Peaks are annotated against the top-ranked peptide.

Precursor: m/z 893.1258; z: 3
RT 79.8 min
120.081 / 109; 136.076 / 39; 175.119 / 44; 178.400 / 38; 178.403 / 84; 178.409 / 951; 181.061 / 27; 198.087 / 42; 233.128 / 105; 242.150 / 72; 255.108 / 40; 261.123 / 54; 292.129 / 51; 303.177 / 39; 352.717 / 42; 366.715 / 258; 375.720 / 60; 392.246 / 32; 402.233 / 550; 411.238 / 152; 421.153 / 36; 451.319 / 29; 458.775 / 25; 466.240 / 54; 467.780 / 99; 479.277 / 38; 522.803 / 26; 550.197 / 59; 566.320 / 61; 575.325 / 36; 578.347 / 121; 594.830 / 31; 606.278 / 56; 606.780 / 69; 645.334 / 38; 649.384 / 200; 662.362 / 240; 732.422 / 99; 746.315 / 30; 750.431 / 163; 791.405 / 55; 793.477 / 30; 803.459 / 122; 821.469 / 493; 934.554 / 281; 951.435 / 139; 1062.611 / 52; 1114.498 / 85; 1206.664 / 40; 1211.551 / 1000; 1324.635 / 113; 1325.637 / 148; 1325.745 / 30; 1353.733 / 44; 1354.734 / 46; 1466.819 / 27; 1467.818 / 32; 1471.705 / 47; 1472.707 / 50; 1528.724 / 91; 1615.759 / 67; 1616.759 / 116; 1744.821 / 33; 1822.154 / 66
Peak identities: 1211.55 (y9); 821.47 (b6); 934.55 (b7); 662.36 (y5); 649.38 (b4); 750.43 (b5); 1325.64 (y10 iso1); 951.44 (y7); 803.46 (b6-H2O); 578.35 (b3); 1616.76 (y13 iso1); 1324.64 (y10); 120.08 (imm. F); 233.13 (int(PY-CO)); 732.42 (b5-H2O); 1528.72 (y12); 1114.50 (y8); 242.15 (int(LQ)); 606.78 (y9++ iso1); 1615.76 (y13); 550.20 (int(PYC[+57.0215]E)); 606.28 (y9++); 791.41 (y6); 261.12 (int(PY)); 466.24 (y3); 1062.61 (b8); 292.13 (int(YQ)); 1472.71 (y11 iso1); 1471.71 (y11); 1354.73 (b11 iso1); 1353.73 (b11); 175.12 (y1); 1206.66 (b10); 303.18 (y2); 136.08 (imm. Y); 645.33 (y5-NH3); 479.28 (b2); 421.15 (int(PYC[+57.0215])); 1467.82 (b12 iso1); 392.25 (b1); 1325.75 (a11); 793.48 (a6); 746.32 (int(PYC[+57.0215]EPV)); 1466.82 (b12)
Suggested sequence: [+304.2071]-SSVATALQSGFLPYC[+57.0215]EPVYQR
How sure: very strong
Next best: nothing close
Precursor error: +0.5 ppm
Share of listed intensity explained: 65%
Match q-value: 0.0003
Precursor neutral mass: 2676.356 Da
Order taken from the database: P17-V18

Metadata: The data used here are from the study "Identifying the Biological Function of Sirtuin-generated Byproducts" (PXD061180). Sampled organism(s): Homo sapiens. Recorded for this sample: strain: HCT116; material: cell lysate; extract: soluble fraction after 48-58 °C heat gradient; multiplexed treatments: water control, O-acetyl-ADP-ribose, ADP-ribose, nicotinamide, NAD, AMP (1 mM each). Enzyme: trypsin. These are HCD spectra acquired on Orbitrap Fusion Lumos.